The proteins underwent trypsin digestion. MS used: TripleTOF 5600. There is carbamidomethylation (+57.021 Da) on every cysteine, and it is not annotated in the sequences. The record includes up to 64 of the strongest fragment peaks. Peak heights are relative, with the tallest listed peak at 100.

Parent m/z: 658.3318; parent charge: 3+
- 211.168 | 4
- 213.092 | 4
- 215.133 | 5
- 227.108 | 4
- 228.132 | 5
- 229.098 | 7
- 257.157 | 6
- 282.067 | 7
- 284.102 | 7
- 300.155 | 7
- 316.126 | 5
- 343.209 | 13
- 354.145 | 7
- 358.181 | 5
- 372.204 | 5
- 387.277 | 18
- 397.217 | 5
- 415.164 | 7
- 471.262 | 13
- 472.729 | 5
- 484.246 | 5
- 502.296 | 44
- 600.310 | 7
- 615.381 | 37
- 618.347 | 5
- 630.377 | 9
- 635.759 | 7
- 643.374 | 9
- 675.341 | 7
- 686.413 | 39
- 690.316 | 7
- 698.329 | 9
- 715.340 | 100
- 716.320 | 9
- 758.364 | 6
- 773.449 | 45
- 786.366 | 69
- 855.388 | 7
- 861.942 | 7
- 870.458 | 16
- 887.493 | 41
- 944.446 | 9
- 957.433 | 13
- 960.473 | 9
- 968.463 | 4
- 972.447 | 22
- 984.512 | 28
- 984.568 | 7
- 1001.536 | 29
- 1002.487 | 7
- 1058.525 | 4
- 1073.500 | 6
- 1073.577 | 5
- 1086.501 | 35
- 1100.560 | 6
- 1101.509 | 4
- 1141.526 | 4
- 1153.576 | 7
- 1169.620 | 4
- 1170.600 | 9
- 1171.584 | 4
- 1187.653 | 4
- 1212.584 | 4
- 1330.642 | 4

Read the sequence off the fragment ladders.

The precursor sits at m/z 658.3318 with charge 3+, so the neutral mass is 1971.974 Da.

Take water plus a proton (19.018) as the start and read the y series from the C-terminus:
y? 387.277: +368.259 = a stretch that the mass alone does not identify
y? 502.296: +115.019 = D
y? 615.381: +113.085 = L/I
y? 686.413: +71.032 = A
y? 773.449: +87.036 = S
y? 887.493: +114.044 = N
y? 1001.536: +114.043 = N
Gap from the last y ion to MH+: 971.44 = a stretch that the mass alone does not identify

In the b series, reading runs from the N-terminus and begins at a proton (1.007):
b? 343.209: +342.202 = a stretch that the mass alone does not identify
b? 471.262: +128.053 = Q
b? 600.310: +129.048 = E
b? 715.340: +115.030 = D
b? 786.366: +71.026 = A
b? 972.447: +186.081 = W
b? 1086.501: +114.054 = N

From these steps alone: <gap 342.202>QEDAWNNSALD<gap 368.259>. L stands for leucine or isoleucine, which have the same mass.

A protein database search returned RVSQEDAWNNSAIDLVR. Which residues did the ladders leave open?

The gap of 342.202 is RVS, calculated 342.202.
The gap of 368.259 is LVR, calculated 368.254.
Total: 1971.976 Da calculated, 1971.974 Da from the precursor.

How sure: very high, 99%
Fragment annotation: y2-NH3 257.157; int(AID) 300.155; int(NNS) 316.126; b3 343.209; y3 387.277; b4 471.262; y4 502.296; b5 600.310; y5 615.381; y6 686.413; b6 715.340; y7 773.449; b7 786.366; y8-NH3 870.458; y8 887.493; b8 972.447; y9-NH3 984.512; y9 1001.536; b9 1086.501; y10-H2O 1169.620; y10-NH3 1170.600